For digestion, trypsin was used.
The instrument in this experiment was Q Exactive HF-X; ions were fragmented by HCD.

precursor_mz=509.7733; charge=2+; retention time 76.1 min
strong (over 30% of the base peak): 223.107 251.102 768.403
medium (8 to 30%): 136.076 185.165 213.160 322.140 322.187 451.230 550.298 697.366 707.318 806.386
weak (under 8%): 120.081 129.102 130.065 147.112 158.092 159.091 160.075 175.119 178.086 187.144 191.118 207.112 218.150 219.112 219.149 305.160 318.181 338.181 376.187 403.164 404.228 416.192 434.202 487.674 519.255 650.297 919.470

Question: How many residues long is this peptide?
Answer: A total of 9 residues.

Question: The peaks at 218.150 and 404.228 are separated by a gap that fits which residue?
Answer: Gap 186.078: tryptophan (W), residue mass 186.079.

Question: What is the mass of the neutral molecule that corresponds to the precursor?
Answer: Evaluating 2 × (m/z − 1.00728) gives 1017.532 Da.

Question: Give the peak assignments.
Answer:
| m/z | ion |
|---|---|
| 129.102 | y1-H2O |
| 147.112 | y1 |
| 159.091 | immonium W |
| 185.165 | a2 |
| 213.160 | b2 |
| 218.150 | y2 |
| 404.228 | y3 |
| 451.230 | y8-H2O(2+) |
| 519.255 | y4 |
| 650.297 | y5 |
| 707.318 | y6 |
| 806.386 | y7 |
| 919.470 | y8 |

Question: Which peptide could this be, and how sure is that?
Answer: VLVGMDWAK, firm, 99%
Looks chimeric with: SYAFVEFR, 2+, precursor 509.75. Ions: y1 175.119, b2 251.102, b3 322.140, y2 322.187, y4 550.298, y5 697.366, y6 768.403